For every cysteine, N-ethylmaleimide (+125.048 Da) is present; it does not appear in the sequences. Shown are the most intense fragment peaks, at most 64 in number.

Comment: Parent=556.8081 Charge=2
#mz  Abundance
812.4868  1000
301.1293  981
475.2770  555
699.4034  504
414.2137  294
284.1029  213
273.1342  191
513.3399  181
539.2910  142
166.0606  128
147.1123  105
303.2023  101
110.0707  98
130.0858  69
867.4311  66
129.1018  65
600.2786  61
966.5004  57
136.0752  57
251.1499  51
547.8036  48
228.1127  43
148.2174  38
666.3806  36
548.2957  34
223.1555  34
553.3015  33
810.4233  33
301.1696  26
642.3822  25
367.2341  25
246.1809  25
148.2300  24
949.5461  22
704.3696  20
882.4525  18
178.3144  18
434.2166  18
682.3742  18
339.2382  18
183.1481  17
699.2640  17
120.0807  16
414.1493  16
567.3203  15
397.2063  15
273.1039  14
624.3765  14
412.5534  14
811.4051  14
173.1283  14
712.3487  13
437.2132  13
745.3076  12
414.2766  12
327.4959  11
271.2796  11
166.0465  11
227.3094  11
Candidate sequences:
#1 YHLGEPIGVK (0.99)
Mods: none
Mass error: -0.9 ppm
Intensity explained: 82%
Backbone bonds with an ion: 8 of 9
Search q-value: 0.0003
Observed mass: 1111.602 Da
Order not fixed by the main ion series: P6-I7
Assignments:
147.1123 y1
246.1809 y2
303.2023 y3
513.3399 y5
642.3822 y6
699.4034 y7
812.4868 y8
949.5461 y9
475.2770 y9++
301.1293 b2
414.2137 b3
600.2786 b5
867.4311 b8
434.2166 b8++
966.5004 b9
129.1018 y1-H2O
130.0858 y1-NH3
624.3765 y6-H2O
682.3742 y7-NH3
273.1342 a2
547.8036 p-H2O++
548.2957 p-NH3++
223.1555 int. HL-CO
251.1499 int. HL
367.2341 int. PIGV
397.2063 int. LGEP
437.2132 int. HLGE
110.0707 immonium H
136.0752 immonium Y

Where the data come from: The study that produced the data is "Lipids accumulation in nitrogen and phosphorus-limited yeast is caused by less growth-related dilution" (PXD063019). Organisms in this study: Yarrowia lipolytica and Rhodotorula toruloides. Sample details: strain: IFO0880; material: cells; method: label-free data-dependent acquisition, Orbitrap Fusion Lumos. Proteolytic enzyme: trypsin. MS2 fragmentation method: HCD.